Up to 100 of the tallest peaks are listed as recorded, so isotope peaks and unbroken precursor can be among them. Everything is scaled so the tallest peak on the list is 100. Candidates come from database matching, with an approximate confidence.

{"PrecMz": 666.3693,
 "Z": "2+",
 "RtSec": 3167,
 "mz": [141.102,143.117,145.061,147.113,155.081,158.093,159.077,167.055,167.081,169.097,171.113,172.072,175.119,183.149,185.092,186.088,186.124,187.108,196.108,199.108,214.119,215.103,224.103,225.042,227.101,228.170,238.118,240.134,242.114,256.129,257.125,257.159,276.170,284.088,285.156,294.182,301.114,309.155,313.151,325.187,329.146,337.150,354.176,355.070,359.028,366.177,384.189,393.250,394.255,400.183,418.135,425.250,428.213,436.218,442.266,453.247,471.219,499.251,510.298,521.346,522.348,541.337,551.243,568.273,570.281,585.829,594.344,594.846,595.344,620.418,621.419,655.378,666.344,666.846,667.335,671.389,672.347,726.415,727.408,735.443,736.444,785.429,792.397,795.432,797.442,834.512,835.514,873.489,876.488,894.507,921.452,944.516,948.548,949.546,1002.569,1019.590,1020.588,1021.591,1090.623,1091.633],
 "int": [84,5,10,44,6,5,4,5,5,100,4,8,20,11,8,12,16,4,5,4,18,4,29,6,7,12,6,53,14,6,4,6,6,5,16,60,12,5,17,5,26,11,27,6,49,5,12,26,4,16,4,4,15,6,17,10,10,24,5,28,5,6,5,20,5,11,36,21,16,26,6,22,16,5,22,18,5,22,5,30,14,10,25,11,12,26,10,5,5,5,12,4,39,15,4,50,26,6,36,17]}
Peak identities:
b2	145.061
y1	147.113
a3	214.119
b3-H2O	224.103
internal-SPA-H2O	238.118
internal-PAA	240.134
b3	242.114
internal-SPA	256.129
internal-AAN	257.125
y2-H2O	276.170
a4	285.156
y2	294.182
b4	313.151
internal-NVD	329.146
internal-PAAN	354.176
b5-H2O	366.177
b5	384.189
y3	393.250
y3 iso1	394.255
internal-ANVD	400.183
internal-NVDV	428.213
internal-VDVK	442.266
internal-PAANV	453.247
y9²⁺	510.298
y4	521.346
y4 iso1	522.348
internal-PAANVD	568.273
y11-NH3²⁺	585.829
y11²⁺	594.344
y11²⁺ iso1	594.846
y11²⁺ iso2	595.344
y5	620.418
y5 iso1	621.419
y6	735.443
y6 iso1	736.444
y7	834.512
y7 iso1	835.514
y8	948.548
y8 iso1	949.546
y9-NH3	1002.569
y9	1019.590
y9 iso1	1020.588
y9 iso2	1021.591
y10	1090.623
y10 iso1	1091.633
Proposed peptide: GSPAANVDVKVFK, probability 99%
Modifications: none; Molecular formula: C60H98N16O18; Share of listed intensity explained: 56%; Bonds covered: 11 of 12; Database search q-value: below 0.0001; Precursor neutral mass: 1330.724 Da

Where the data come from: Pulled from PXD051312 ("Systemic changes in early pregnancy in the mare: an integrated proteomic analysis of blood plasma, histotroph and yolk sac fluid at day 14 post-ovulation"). The sample was obtained from Equus caballus. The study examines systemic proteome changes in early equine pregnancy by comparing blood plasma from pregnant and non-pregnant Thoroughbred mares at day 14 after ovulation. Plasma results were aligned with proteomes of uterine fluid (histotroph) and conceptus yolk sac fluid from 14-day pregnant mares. For digestion, trypsin was used. The fragments were produced by HCD.